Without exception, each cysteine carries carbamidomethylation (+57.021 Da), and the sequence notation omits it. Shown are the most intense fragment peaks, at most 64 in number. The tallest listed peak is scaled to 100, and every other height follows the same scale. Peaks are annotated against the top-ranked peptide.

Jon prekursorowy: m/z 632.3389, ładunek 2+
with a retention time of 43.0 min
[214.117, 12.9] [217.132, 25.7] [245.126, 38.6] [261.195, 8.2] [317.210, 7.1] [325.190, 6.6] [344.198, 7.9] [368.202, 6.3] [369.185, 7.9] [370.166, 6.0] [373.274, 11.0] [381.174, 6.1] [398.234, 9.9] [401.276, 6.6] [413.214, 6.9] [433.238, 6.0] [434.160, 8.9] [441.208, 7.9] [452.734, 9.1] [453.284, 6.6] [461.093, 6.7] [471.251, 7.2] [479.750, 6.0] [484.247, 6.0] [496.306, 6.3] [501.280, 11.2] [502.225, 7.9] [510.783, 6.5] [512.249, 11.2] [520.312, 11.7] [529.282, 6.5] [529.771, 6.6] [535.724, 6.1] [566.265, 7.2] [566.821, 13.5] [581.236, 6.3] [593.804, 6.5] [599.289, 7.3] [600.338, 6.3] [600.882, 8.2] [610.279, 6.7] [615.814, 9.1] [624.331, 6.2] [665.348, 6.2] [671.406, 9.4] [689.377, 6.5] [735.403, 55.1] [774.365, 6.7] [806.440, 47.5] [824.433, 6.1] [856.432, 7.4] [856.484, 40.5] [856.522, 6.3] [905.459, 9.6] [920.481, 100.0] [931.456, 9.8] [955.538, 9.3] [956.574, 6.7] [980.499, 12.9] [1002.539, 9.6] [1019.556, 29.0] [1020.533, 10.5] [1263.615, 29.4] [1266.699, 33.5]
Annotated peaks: {"920.481": "y8+", "735.403": "y6+", "806.440": "y7+", "1019.556": "y9+", "566.821": "y10++", "501.280": "a5+", "512.249": "b5-NH3+", "398.234": "internal-LVNA", "344.198": "b3+", "599.289": "b6-NH3+", "529.282": "b5+", "368.202": "y6++"}
Putative peptide: MLVNASEMLKK (prob. 99%)
Calculated monoisotopic mass: 1262.6727 Da
Intensity explained: 37%
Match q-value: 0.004
Measured neutral mass: 1262.663 Da

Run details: Protein cleavage by trypsin.